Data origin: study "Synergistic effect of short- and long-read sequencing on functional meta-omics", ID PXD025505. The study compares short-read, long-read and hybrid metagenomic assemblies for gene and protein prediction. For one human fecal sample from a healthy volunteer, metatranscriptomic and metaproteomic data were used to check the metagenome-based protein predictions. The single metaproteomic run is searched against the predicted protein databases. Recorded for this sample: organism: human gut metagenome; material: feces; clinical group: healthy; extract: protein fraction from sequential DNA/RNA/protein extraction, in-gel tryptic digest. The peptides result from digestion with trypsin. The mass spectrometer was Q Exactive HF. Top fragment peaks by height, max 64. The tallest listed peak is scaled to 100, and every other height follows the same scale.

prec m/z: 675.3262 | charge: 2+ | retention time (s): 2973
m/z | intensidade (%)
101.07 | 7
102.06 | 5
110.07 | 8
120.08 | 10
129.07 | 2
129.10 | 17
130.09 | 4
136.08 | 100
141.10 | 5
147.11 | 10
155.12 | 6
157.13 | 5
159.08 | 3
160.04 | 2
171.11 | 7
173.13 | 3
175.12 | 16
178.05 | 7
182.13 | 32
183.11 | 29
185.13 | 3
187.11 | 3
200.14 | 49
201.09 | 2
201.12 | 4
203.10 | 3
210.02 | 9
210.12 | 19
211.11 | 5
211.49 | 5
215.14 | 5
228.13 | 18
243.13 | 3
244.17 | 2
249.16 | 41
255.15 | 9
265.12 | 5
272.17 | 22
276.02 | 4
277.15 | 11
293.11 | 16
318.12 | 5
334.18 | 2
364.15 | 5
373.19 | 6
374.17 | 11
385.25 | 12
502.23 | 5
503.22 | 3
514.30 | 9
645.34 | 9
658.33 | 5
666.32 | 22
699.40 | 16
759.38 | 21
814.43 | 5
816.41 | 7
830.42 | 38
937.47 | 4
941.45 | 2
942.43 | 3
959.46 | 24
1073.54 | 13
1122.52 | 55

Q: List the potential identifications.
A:
1) QVYEANMELPR (0.90)

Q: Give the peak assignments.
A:
136.08 immonium Y
1122.52 y9
200.14 a2
830.42 y7
959.46 y8
272.17 y2
666.32 p-H2O²⁺
759.38 y6
210.12 b2-H2O
228.13 b2
175.12 y1
293.11 internal-YE
385.25 y3
374.17 b3-NH3
645.34 y5
514.30 y4
255.15 y2-NH3
101.07 a1
373.19 b3-H2O
215.14 internal-EL-CO
102.06 immonium E
502.23 b4-H2O
211.11 b2-NH3
265.12 internal-YE-CO
364.15 internal-YEA
503.22 b4-NH3
243.13 internal-EL
942.43 y8-NH3
941.45 y8-H2O
201.09 internal-EA

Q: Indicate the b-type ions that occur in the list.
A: b2.

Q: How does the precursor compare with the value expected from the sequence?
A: The theoretical m/z is 675.3295, which gives an error of -5.0 ppm.

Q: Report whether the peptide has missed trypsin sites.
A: Missed cleavages: none.